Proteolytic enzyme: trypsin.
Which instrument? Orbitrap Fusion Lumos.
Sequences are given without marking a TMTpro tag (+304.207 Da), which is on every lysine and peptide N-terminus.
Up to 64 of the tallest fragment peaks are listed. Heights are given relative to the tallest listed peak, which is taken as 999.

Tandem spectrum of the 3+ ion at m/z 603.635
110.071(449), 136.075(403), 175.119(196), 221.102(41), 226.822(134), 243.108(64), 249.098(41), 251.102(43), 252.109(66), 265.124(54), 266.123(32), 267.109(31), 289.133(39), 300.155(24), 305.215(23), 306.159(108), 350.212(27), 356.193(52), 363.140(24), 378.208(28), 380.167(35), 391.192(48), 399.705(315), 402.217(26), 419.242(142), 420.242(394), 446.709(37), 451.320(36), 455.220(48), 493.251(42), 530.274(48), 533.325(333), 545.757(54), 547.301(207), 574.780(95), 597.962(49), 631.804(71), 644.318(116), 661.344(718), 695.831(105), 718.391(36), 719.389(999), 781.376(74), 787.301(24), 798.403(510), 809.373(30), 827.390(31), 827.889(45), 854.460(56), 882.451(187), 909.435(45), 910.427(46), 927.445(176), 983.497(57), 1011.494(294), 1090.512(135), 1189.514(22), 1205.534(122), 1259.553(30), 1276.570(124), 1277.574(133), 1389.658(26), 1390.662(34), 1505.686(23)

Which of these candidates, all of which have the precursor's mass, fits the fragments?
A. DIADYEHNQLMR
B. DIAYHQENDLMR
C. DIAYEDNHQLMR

A, DIADYEHNQLMR. Matched b and y ions stand at 22 for A, 10 for B and 15 for C.

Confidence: 0.99
Fragment assignments:
- H immonium, 110.071
- Y immonium, 136.075
- y1, 175.119
- internal NQ, 243.108
- internal EH-H2O, 249.098
- internal HN, 252.109
- internal EH, 267.109
- y2-NH3, 289.133
- internal IAD, 300.155
- tag ion, 305.215
- y2, 306.159
- internal NQL, 356.193
- internal HNQ, 380.167
- y6-NH3²⁺, 391.192
- y6²⁺, 399.705
- y3-NH3, 402.217
- y3, 419.242
- b1, 420.242
- y7-H2O²⁺, 455.220
- internal HNQL, 493.251
- y4-NH3, 530.274
- b2, 533.325
- y8²⁺, 545.757
- y4, 547.301
- b7²⁺, 574.780
- parent-NH3³⁺, 597.962
- b8²⁺, 631.804
- y5-NH3, 644.318
- y5, 661.344
- b9²⁺, 695.831
- b4, 719.389
- y6-NH3, 781.376
- y6, 798.403
- b11-NH3²⁺, 809.373
- a5, 854.460
- b5, 882.451
- y7-H2O, 909.435
- y7-NH3, 910.427
- y7, 927.445
- a6, 983.497
- b6, 1011.494
- y8, 1090.512
- y9, 1205.534
- y10-NH3, 1259.553
- y10, 1276.570
- y10+i, 1277.574
- y11, 1389.658
- b9, 1390.662